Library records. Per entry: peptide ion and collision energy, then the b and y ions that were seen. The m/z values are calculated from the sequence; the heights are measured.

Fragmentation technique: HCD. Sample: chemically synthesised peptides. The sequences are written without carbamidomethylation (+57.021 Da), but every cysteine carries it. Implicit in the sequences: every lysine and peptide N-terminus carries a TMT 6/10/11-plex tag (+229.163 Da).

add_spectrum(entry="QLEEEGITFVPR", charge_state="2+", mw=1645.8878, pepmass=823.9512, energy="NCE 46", mz=[175.119,272.172,358.229,371.240,471.313,518.309,600.355,619.356,729.398,732.440,789.462,858.441,915.462,918.504,1028.546,1047.547,1129.594,1176.589], intensity=[55,65,100,9,43,10,53,6,46,1,18,38,94,9,14,6,3,4], ion=["y1","y2","b1","y3","b2","y4","b3","y5","b4","y6","y7","b5","b6","y8","b7","y9","b8","y10"])

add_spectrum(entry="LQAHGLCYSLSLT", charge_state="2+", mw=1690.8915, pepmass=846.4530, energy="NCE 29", mz=[343.254,425.261,471.313,505.276,542.350,586.808,630.324,679.409,686.866,730.382,736.430,786.924,849.514,1009.545,1172.608], intensity=[12,15,8,55,12,50,100,27,48,95,12,18,27,12,12], ion=["b1","b6 2+","b2","b7 2+","b3","b8 2+","b9 2+","b4","b10 2+","b11 2+","b5","b12 2+","b6","b7","b8"])

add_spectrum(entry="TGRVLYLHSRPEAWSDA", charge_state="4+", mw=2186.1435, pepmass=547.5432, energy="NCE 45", mz=[205.082,272.674,292.114,322.208,331.218,378.750,388.239,390.571,419.582,460.282,471.616,503.967,516.824,546.981,570.660,585.353,628.869,632.686,643.409,700.039,706.920,756.493,819.968,855.486,919.556,1032.640,1169.699,1256.731], intensity=[59,45,4,4,10,16,10,6,2,43,14,14,39,100,16,25,18,4,2,2,8,4,14,6,8,8,2,4], ion=["y2","b3 2+","y3","b4 2+","b1","b5 2+","b2","b8 3+","b9 3+","b6 2+","b10 3+","b11 3+","b7 2+","b12 3+","b13 3+","b8 2+","b9 2+","b14 3+","b4","b16 3+","b10 2+","b5","b12 2+","b13 2+","b6","b7","b8","b9"])

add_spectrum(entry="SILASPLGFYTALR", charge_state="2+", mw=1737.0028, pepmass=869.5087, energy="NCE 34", mz=[175.119,288.203,317.202,359.240,430.286,460.288,519.293,543.370,614.407,623.351,701.440,770.420,827.441,911.576,940.525,968.598,1037.578,1115.666,1124.610,1195.647,1278.729,1308.731,1379.777,1421.815,1450.814,1563.898], intensity=[53,7,80,7,100,7,2,97,86,7,81,4,14,15,5,22,69,14,55,57,7,50,4,20,4,6], ion=["y1","y2","b1","y3","b2","y4","y9 2+","b3","b4","y5","b5","y6","y7","b7","y8","b8","y9","b9","y10","y11","b10","y12","b11","y13","b12","b13"])

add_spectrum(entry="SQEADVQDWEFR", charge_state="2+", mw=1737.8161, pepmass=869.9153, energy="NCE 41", mz=[175.119,317.202,322.187,445.261,451.230,574.303,637.309,645.341,752.336,760.367,859.436,880.395,979.463,987.494,1094.490,1102.521,1165.527,1288.601,1294.570], intensity=[61,36,86,26,8,39,86,17,5,100,14,3,26,5,3,21,6,1,2], ion=["y1","b1","y2","b2","y3","b3","y4","b4","y5","b5","b6","y6","y7","b7","y8","b8","y9","b9","y10"])

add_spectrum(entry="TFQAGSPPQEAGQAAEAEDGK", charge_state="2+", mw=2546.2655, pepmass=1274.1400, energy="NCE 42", mz=[331.218,376.276,433.297,478.286,548.324,606.345,677.382,734.403,748.404,821.435,863.926,877.446,918.488,948.484,1019.521,1147.579,1204.601,1272.642,1275.638,1404.680], intensity=[43,14,100,35,19,54,33,34,17,27,3,7,1,10,7,1,4,1,3,1], ion=["b1","y1","y2","b2","y3","b3","b4","b5","y5","b6","y15 2+","y6","b7","y7","y8","y9","y10","b10","y11","y12"])

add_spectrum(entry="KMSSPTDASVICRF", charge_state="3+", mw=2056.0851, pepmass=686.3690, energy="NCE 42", mz=[166.086,294.218,322.187,359.738,391.205,403.254,446.770,482.218,545.820,587.428,595.302,603.334,638.852,682.368,694.370,718.469,731.902,781.403,805.501,852.440,868.460,892.533,967.467,1068.514,1165.567,1205.660,1252.599,1339.631,1363.729,1470.672], intensity=[7,28,8,19,2,35,32,10,9,18,11,100,31,27,6,5,3,11,5,39,2,5,8,7,9,2,2,3,2,2], ion=["y1","b1 2+","y2","b2 2+","y6 2+","b3 2+","b4 2+","y3","b6 2+","b1","y4","b7 2+","b8 2+","b9 2+","y5","b2","b10 2+","y6","b3","y7","b12 2+","b4","y8","y9","y10","b7","y11","y12","b9","y13"])

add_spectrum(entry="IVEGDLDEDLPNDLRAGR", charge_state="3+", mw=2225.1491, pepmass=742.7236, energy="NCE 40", mz=[175.119,232.140,286.685,303.178,343.254,344.198,401.220,442.323,449.746,459.279,506.288,563.802,571.365,572.363,628.323,628.387,687.390,742.379,743.414,801.433,828.403,856.498,898.485,942.458,971.525,1011.569,1026.526,1100.567,1126.596,1215.594,1255.639,1328.678], intensity=[20,6,89,23,50,4,3,29,52,3,95,5,27,28,16,4,4,34,100,5,3,22,14,4,38,7,2,7,2,40,2,5], ion=["y1","y2","y5 2+","y3","b1","y6 2+","y7 2+","b2","y8 2+","y4","y9 2+","y10 2+","b3","y5","y11 2+","b4","y6","y13 2+","b5","y7","y15 2+","b6","y8","y17 2+","b7","y9","b17 2+","b8","y10","b9","y11","b10"])

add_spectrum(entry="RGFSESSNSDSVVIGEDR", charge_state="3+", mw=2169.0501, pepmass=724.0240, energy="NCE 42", mz=[175.119,193.639,222.150,290.146,295.684,339.200,386.271,403.722,419.188,443.293,447.238,476.210,490.754,538.765,547.775,589.294,591.291,648.805,682.818,688.362,692.321,741.855,787.431,791.389,806.436,874.463,876.442,893.468,980.500,989.490,1076.522,1094.543,1190.565,1277.597,1296.602,1383.634], intensity=[100,4,3,55,3,7,10,29,5,2,20,57,12,8,34,63,13,98,1,59,31,4,16,2,12,35,10,5,5,10,9,4,3,1,11,2], ion=["y1","b1 2+","b2 2+","y2","b3 2+","b4 2+","b1","b5 2+","y3","b2","b6 2+","y4","b7 2+","y10 2+","b8 2+","y5","b9 2+","b10 2+","y13 2+","y6","b11 2+","b12 2+","y7","b13 2+","b5","y8","b15 2+","b6","b7","y9","y10","b8","y11","y12","b10","b11"])

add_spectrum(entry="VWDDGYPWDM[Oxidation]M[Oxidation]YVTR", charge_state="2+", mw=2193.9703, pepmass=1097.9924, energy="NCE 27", mz=[175.119,329.239,515.318,630.345,745.372,802.393,832.369,965.457,1230.528,1363.616,1450.613], intensity=[15,62,15,69,100,8,31,62,15,23,15], ion=["y1","b1","b2","b3","b4","b5","y6","b6","y9","b9","y11"])

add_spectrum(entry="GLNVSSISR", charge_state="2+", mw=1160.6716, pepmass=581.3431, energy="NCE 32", mz=[175.119,262.151,287.192,375.235,400.276,462.267,514.319,549.299,613.387,648.367,700.419,762.410,787.451,875.495,900.535,987.567], intensity=[85,11,21,3,21,8,62,23,40,15,37,32,100,19,42,53], ion=["y1","y2","b1","y3","b2","y4","b3","y5","b4","y6","b5","y7","b6","y8","b7","b8"])